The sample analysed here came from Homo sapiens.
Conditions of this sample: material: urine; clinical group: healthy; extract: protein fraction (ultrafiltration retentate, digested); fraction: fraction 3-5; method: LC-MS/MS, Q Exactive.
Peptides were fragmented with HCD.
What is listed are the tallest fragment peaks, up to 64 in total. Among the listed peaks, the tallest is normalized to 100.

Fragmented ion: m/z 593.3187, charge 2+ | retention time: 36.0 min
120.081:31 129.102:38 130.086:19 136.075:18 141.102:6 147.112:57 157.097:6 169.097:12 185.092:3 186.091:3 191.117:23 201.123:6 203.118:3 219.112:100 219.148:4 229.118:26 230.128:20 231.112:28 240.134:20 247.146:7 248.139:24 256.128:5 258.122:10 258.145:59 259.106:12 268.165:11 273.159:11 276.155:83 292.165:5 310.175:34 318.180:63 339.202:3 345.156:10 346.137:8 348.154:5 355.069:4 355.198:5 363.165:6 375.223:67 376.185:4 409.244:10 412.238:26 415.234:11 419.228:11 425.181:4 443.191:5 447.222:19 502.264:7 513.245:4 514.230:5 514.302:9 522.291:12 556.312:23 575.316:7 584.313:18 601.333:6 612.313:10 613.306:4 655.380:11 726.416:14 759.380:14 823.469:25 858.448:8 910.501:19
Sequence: QFSPAVFVYK - 0.99
Mods: none
Calculated monoisotopic mass: 1184.6230 Da
Precursor mass error: -0.1 ppm
Backbone bonds with an ion: 8 of 9
Neutral mass: 1184.623 Da
Residues whose order the peaks leave open: Q1-F2
Peak labels:
120.081 31 immonium F
129.102 38 y(1)-H2O+
130.086 19 y(1)-NH3+
136.075 18 immonium Y
141.102 6 ?
147.112 57 y(1)+
157.097 6 ?
169.097 12 ?
185.092 3 ?
186.091 3 ?
191.117 23 ?
201.123 6 ?
203.118 3 ?
219.112 100 ?
219.148 4 ?
229.118 26 ?
230.128 20 ?
231.112 28 ?
240.134 20 ?
247.146 7 ?
248.139 24 a(2)+
256.128 5 int SPA
258.122 10 b(2)-H2O+
258.145 59 ?
259.106 12 b(2)-NH3+
268.165 11 int PAV
273.159 11 ?
276.155 83 ?
292.165 5 y(2)-H2O+
310.175 34 y(2)+
318.180 63 int AVF
339.202 3 ?
345.156 10 b(3)-H2O+
346.137 8 b(3)-NH3+
348.154 5 ?
355.069 4 ?
355.198 5 y(6)-NH3++
363.165 6 b(3)+
375.223 67 ?
376.185 4 ?
409.244 10 y(3)+
412.238 26 y(7)++
415.234 11 int PAVF
419.228 11 ?
425.181 4 ?
443.191 5 b(4)-NH3+
447.222 19 ?
502.264 7 ?
513.245 4 b(5)-H2O+
514.230 5 b(5)-NH3+
514.302 9 int PAVFV
522.291 12 ?
556.312 23 y(4)+
575.316 7 ?
584.313 18 parent-H2O++
601.333 6 ?
612.313 10 b(6)-H2O+
613.306 4 ?
655.380 11 y(5)+
726.416 14 y(6)+
759.380 14 b(7)-H2O+
823.469 25 y(7)+
858.448 8 b(8)-H2O+
910.501 19 y(8)+